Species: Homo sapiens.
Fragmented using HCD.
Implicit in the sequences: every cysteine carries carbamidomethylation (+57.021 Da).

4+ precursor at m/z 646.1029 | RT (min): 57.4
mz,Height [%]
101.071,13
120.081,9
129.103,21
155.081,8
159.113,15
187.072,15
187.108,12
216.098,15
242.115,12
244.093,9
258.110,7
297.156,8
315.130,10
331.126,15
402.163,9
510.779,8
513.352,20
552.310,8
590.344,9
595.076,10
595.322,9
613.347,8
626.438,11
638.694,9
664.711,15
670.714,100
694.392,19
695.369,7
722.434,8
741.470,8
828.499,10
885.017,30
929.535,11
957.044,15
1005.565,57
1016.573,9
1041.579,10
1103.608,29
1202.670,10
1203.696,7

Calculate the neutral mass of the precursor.
Applying (m/z − 1.00728) × 4 yields 2580.382 Da.

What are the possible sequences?
VSQDAAPGSPLDKLVSSTSDLPKRL (firm)

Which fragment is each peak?
670.714 (y19+++) | 1005.565 (y19++) | 885.017 (y16++) | 1103.608 (y10) | 513.352 (y4) | 694.392 (y20+++) | 159.113 (a2) | 187.072 (internal-DA) | 331.126 (internal-SQD) | 957.044 (y18++) | 216.098 (internal-SQ) | 101.071 (imm Q) | 242.115 (internal-PGS) | 187.108 (b2) | 929.535 (y8) | 626.438 (y5) | 1202.670 (y11) | 315.130 (internal-QDA) | 828.499 (y7) | 590.344 (y16+++) | 244.093 (internal-QD) | 1016.573 (y9) | 402.163 (internal-SQDA) | 155.081 (internal-PG) | 741.470 (y6) | 552.310 (y10++) | 297.156 (b3-H2O) | 722.434 (y13++) | 258.110 (internal-DAA)